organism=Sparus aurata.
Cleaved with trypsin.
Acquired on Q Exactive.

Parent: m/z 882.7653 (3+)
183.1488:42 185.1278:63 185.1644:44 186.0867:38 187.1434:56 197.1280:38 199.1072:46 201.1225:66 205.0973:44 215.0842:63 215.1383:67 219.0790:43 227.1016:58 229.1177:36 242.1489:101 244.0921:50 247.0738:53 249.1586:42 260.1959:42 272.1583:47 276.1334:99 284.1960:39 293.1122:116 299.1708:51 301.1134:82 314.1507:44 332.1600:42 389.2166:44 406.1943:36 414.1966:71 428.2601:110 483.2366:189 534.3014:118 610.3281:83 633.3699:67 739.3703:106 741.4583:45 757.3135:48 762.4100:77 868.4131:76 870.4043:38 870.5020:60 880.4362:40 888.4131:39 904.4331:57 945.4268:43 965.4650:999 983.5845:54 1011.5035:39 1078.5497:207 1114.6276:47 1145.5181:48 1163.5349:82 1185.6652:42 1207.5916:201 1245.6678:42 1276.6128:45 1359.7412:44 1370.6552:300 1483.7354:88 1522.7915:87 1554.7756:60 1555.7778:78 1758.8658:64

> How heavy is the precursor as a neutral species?
2645.274 Da, where the mass equals 3 times (m/z − 1.00728).

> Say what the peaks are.
y5 (610.3281), y6 (739.3703), y7 (868.4131), y8 (965.4650), y8 2+ (483.2366), y9 (1078.5497), y10 (1207.5916), y11 (1370.6552), y12 (1483.7354), y13 (1554.7756), y15 (1758.8658), b3 (299.1708), b4 (414.1966), b8 (888.4131), b9 (945.4268), b11 (1163.5349), b12 (1276.6128), b7-H2O (757.3135), b8-H2O (870.4043), b11-H2O (1145.5181), int(AI) (185.1278), int(GQ) (186.0867), int(TI-CO) (187.1434), int(TI-H2O) (197.1280), int(PE-CO) (199.1072), int(GF) (205.0973), int(TI) (215.1383), int(DM-CO) (219.0790), int(PE) (227.1016), int(QD) (244.0921), int(DM) (247.0738), int(TIG) (272.1583), int(GFA) (276.1334), int(YE) (293.1122), int(GQD) (301.1134), int(IGFA) (389.2166), int(IYE) (406.1943), y13 iso1 (1555.7778)

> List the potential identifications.
LGQDMETIGFAIYELPEEYSGKR
Reliability: near certain
Likely interfering peptide: IQYSSAMLESLLPGVR, 2+, precursor 882.47. Ions: b2 (242.1489), y4 (428.2601), y7 (741.4583), y8 (870.5020), y9 (983.5845), y10 (1114.6276), y11 (1185.6652), y14 (1522.7915)